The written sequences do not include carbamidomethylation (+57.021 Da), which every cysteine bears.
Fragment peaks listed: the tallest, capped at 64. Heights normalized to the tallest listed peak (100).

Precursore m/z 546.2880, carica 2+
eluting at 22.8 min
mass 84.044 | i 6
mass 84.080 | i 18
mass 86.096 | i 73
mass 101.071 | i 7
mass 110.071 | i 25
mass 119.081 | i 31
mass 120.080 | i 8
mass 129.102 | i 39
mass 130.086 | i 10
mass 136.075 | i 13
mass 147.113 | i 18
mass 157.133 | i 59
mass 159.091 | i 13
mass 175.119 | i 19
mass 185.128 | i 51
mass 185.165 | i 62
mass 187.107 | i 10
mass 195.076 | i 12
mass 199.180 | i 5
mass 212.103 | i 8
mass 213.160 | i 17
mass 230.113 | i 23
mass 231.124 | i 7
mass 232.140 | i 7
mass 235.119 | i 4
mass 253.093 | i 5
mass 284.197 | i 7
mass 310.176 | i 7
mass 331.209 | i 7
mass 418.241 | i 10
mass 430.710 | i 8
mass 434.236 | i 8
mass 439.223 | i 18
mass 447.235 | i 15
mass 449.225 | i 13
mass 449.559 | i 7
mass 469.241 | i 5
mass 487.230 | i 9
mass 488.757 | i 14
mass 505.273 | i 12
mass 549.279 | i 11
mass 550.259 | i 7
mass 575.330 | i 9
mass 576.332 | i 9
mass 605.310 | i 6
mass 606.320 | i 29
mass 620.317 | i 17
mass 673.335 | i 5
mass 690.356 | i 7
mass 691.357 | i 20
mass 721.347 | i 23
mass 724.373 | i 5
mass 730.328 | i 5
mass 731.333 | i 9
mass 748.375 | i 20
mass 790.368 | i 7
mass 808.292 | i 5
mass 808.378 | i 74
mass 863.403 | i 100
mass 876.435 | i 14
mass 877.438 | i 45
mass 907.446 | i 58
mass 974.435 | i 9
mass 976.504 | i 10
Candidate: AIVSDTAGTTR
Confidence: 99%
Alternative assignments: -
Formula: C44H78N14O18 | Monoisotopic mass: 1090.5619 Da | Precursor mass error: -0.4 ppm | Intensity explained: 38% | Cleavages seen: 7 of 10 | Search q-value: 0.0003 | From protein: GTPase Der (der, A0A0S3ULG1) | Precursor neutral mass: 1090.561 Da
Interpreted peaks:
y1 +R	175.119
y4 +GTT	434.236
y5 +A	505.273
y6 +T	606.320
y7 +D	721.347
y8 +S	808.378
y9 +V	907.446
b2 +AI	185.128
b3 +V	284.197
y8-H2O	790.368
a2	157.133
internal TAG-H2O	212.103
internal TAG	230.113
imm(L/I)	86.096
Likely also present: IVWDKHYK (2+, m/z 544.80): y1 147.113, b2 213.160, y2 310.176, y3 447.235, y4 575.330, y5 690.356, y6 876.435

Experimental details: Species sampled: Prevotella intermedia ATCC 25611 = DSM 20706. Recorded for this sample: strain: ATCC 25611; medium: brain-heart infusion and tryptic soy broth with hemin, vitamin K and cysteine; time: 24 h growth. Proteolysis: trypsin. Mass spectrometer used: Orbitrap Fusion Lumos.